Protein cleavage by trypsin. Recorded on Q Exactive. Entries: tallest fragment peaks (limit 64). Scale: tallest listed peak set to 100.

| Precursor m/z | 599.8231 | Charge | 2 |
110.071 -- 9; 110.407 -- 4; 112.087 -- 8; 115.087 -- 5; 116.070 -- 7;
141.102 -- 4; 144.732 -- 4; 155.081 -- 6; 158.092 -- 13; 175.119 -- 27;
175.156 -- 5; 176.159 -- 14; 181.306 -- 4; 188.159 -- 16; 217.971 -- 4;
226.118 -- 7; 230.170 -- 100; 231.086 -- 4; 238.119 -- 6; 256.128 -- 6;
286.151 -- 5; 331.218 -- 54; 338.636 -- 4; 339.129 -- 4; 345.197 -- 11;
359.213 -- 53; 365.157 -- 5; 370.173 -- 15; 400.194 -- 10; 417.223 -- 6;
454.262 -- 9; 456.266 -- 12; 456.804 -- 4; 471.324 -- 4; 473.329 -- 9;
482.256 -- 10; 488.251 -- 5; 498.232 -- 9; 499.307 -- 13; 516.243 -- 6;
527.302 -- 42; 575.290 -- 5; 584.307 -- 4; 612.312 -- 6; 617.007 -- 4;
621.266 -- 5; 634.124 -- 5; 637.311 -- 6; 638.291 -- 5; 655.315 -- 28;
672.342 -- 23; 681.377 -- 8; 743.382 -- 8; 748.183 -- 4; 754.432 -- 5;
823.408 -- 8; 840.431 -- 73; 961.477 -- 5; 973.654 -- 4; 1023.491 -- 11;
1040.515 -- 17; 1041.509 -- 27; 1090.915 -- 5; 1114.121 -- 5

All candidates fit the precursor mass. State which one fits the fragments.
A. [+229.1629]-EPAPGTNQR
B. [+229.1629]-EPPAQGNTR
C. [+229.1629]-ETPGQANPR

(A)
Matches (b and y ions) = 10 for A, 6 for B and 3 for C.

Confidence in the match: 99%
Annotated peaks:
cleaved tag: 230.170
y8: 840.431
a1: 331.218
b1: 359.213
b3: 527.302
y6-NH3: 655.315
y1: 175.119
y6: 672.342
PGTN internal: 370.173
a3: 499.307
y1-NH3: 158.092
b2: 456.266
y3-NH3: 400.194
PGTNQ internal: 498.232
y8-NH3: 823.408
b5: 681.377
y7: 743.382
imm. R-NH3: 112.087
APG internal: 226.118
PGT-H2O internal: 238.119
PGT internal: 256.128
y3: 417.223
PG internal: 155.081
y5: 575.290
y2-NH3: 286.151